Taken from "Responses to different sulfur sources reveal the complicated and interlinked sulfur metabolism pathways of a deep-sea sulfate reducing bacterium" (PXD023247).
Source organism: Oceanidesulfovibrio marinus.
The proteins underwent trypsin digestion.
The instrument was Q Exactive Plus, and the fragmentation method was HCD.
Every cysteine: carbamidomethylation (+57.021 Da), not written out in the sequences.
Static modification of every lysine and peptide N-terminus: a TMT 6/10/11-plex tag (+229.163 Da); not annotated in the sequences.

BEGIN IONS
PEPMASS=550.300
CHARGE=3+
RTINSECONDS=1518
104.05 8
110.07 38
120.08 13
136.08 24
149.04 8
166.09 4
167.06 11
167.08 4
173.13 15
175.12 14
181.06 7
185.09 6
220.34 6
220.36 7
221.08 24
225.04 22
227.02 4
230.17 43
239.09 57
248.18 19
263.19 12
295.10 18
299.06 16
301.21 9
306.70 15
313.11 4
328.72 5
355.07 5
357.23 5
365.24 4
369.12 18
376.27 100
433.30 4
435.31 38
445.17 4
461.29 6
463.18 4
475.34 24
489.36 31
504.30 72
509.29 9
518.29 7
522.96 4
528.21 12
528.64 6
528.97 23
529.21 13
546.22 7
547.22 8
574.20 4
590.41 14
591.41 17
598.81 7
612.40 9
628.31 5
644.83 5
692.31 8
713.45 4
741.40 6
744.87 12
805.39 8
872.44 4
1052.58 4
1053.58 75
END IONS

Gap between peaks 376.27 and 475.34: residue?
They sit 99.07 apart, and that matches valine (V) (residue mass 99.07).

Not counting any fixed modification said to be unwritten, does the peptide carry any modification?
Yes, the peptide is modified: oxidation on M1.

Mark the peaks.
y1 (376.27), whole tag (230.17), immonium H (110.07), y2 (475.34), parent-CH4SO³⁺ (528.97), y3²⁺ (306.70), y3 (612.40), immonium M (104.05), b5 (805.39), b4 (692.31), b5-CH4SO (741.40), b4-CH4SO (628.31), y4²⁺ (357.23), b6-CH4SO (872.44), y4 (713.45)

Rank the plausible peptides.
#1 M[Oxidation]DEAIMTHVK, probability 0.99

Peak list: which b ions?
b4 and b5.

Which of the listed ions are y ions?
y1, y2, y3 and y4.

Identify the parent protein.
Cell shape-determining protein MreB (mreB, A0A6P1ZK34), residues 195 to 204.